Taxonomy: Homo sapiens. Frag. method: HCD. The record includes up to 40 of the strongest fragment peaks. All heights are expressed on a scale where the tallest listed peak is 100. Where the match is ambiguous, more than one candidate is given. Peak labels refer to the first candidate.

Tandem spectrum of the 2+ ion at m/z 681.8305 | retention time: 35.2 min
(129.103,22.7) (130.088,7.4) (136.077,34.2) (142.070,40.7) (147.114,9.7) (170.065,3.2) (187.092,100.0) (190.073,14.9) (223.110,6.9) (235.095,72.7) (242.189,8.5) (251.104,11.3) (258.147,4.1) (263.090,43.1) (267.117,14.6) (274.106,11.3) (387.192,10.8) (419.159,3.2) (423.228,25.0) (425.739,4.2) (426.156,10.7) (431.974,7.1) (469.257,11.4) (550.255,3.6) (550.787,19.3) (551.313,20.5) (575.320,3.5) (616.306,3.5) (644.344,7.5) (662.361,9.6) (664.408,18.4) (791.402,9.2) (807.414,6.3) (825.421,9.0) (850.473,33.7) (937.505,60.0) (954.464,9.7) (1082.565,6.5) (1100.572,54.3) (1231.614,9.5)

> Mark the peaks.
m/z 147.114: y1
m/z 423.228: y3
m/z 664.408: y5
m/z 850.473: y7
m/z 425.739: y7²⁺
m/z 937.505: y8
m/z 469.257: y8²⁺
m/z 1100.572: y9
m/z 550.787: y9²⁺
m/z 1231.614: y10
m/z 616.306: y10²⁺
m/z 263.090: b2
m/z 426.156: b3
m/z 129.103: y1-H2O
m/z 130.088: y1-NH3
m/z 258.147: y2-H2O
m/z 1082.565: y9-H2O
m/z 235.095: a2
m/z 223.110: internal-YS-CO
m/z 242.189: internal-LK
m/z 251.104: internal-YS
m/z 274.106: internal-SGE
m/z 387.192: internal-SGEL
m/z 136.077: immonium Y

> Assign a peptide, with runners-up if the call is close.
1. MMYSGELKFEK	firm, 99%

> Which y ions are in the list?
y1, y3, y5, y7, y8, y9 and y10.

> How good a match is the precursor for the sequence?
That is an error of +7.7 ppm, since the calculated m/z is 681.8252.